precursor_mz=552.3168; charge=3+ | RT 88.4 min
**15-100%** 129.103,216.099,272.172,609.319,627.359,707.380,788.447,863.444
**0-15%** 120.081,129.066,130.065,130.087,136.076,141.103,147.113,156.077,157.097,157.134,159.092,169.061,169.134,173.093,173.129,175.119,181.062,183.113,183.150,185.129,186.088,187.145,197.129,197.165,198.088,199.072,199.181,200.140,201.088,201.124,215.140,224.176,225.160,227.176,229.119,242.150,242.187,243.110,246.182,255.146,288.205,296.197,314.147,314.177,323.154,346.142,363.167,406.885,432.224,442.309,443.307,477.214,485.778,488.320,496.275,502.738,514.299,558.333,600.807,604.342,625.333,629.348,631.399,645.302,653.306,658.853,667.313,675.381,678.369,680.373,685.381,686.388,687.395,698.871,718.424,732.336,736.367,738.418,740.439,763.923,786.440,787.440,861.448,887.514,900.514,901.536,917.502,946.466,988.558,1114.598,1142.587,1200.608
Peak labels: 175.119: y1 +R | 272.172: y2 +P | 736.367: y6 | 609.319: y10++ | 658.853: y11++ +V | 707.380: y12++ +P | 763.923: y13++ +I | 242.187: b2 +KI | 255.146: y2-NH3 | 1200.608: y10-NH3 | 600.807: y10-NH3++ | 698.871: y12-NH3++ | 224.176: b2-H2O | 225.160: b2-NH3 | 120.081: imm(F)
Sequence: KIPVPLRDFTSEPR
Estimated confidence: high, 99%
Mods: none
Elemental formula: C75H123N21O21
Calculated mass: 1653.9202 Da
Precursor mass error: +5.0 ppm
Source protein: Eukaryotic translation initiation factor 2 subunit 3, Y-linked (Eif2s3y, Q9Z0N2)
Position in protein: 242-255
Protein's organism: Mus musculus
Observed mass: 1653.929 Da
Order not fixed by the main ion series: P5-D8, F9-E12

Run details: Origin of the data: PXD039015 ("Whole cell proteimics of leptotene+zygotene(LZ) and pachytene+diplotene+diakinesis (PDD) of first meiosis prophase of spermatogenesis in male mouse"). In terms of species, the sample is from Mus musculus. enzyme=trypsin. The spectra come from Q Exactive Plus, and fragmentation was by HCD.